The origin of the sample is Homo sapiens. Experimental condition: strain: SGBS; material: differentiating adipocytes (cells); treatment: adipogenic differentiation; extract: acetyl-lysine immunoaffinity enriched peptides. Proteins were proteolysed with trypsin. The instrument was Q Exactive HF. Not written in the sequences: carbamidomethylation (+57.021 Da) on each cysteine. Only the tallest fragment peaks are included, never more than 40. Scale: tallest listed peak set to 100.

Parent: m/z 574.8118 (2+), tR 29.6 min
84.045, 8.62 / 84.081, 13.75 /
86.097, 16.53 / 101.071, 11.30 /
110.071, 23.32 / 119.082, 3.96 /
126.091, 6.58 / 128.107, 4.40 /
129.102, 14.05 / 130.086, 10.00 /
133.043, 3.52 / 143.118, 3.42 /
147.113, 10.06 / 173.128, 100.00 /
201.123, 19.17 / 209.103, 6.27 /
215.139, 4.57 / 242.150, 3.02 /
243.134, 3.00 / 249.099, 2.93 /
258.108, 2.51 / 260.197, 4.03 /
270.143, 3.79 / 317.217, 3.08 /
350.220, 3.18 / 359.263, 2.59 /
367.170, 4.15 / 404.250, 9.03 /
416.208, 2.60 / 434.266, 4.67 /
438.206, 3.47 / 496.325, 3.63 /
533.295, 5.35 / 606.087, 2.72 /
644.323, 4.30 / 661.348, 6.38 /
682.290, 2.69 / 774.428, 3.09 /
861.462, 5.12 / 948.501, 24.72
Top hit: TVSSLQESGLK
Posterior probability: 0.99
PTMs: none; Theoretical neutral mass: 1147.6085 Da; Share of listed intensity explained: 75%; Backbone bonds with an ion: 9 of 10; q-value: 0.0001; Protein: Filamin-A (FLNA, P21333); Location: 2336-2346; Taxon: Homo sapiens; Measured neutral mass: 1147.609 Da; Cleavage: one end was not made by the enzyme
Labelled peaks: 173.128 -> a2, 948.501 -> y9, 201.123 -> b2, 86.097 -> imm. L/I, 129.102 -> y1-H2O, 84.081 -> imm. K-NH3, 101.071 -> imm. Q, 147.113 -> y1, 130.086 -> y1-NH3, 404.250 -> y4, 84.045 -> imm. E-H2O, 661.348 -> y6, 533.295 -> y5, 861.462 -> y8, 644.323 -> y6-NH3, 260.197 -> y2, 270.143 -> b3-H2O, 774.428 -> y7, 317.217 -> y3, 242.150 -> internal LQ, 258.108 -> internal QE